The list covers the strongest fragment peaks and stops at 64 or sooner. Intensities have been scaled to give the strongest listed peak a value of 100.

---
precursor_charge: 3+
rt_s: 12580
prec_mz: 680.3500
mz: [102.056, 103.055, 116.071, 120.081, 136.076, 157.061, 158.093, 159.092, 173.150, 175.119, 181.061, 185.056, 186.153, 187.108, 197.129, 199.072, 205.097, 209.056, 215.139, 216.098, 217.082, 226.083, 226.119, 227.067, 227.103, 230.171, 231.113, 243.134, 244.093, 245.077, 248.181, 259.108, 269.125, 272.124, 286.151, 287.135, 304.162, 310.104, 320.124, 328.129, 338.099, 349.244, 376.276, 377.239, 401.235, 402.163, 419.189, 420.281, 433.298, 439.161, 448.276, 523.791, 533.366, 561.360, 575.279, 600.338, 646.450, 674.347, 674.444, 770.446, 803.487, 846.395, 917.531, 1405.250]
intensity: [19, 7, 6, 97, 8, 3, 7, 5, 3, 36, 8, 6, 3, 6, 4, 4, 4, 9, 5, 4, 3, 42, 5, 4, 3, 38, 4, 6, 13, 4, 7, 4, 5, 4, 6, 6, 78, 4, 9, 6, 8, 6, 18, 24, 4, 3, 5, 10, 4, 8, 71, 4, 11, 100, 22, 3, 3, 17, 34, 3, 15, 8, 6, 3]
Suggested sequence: (tmt)-FAIIENEFGDVGVDER
Chance of being right: 0.99
Alternatives: -
Modifications: a TMT 6/10/11-plex tag on the N-terminus
Elemental formula: C88[13C]4H140N21[15N]O30
Precursor mass error: +3.5 ppm
Share of listed intensity explained: 81%
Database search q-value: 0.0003
Order not shown by the fragments: E7-F8, G9-D10, G12-V13
Identified fragments: 175.119 = y1+, 304.162 = y2+, 419.189 = y3+, 575.279 = y5+, 674.347 = y6+, 846.395 = y8+, 377.239 = b1+, 448.276 = b2+, 561.360 = b3+, 674.444 = b4+, 803.487 = b5+, 917.531 = b6+, 158.093 = y1-NH3+, 286.151 = y2-H2O+, 287.135 = y2-NH3+, 402.163 = y3-NH3+, 349.244 = a1+, 420.281 = a2+, 533.366 = a3+, 646.450 = a4+, 205.097 = internal FG, 215.139 = internal IE-CO, 216.098 = internal EN-CO, 217.082 = internal DE-CO, 226.083 = internal EN-H2O, 227.067 = internal DE-H2O, 243.134 = internal IE, 244.093 = internal EN, 245.077 = internal DE, 272.124 = internal GDV, 320.124 = internal FGD, 102.056 = immonium E, 120.081 = immonium F, 230.171 = whole tag

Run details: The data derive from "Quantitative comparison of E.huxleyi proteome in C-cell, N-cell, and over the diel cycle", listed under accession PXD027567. Sample origin: Emiliania huxleyi. enzyme=trypsin. Mass spectrometer Q Exactive HF, fragmentation HCD.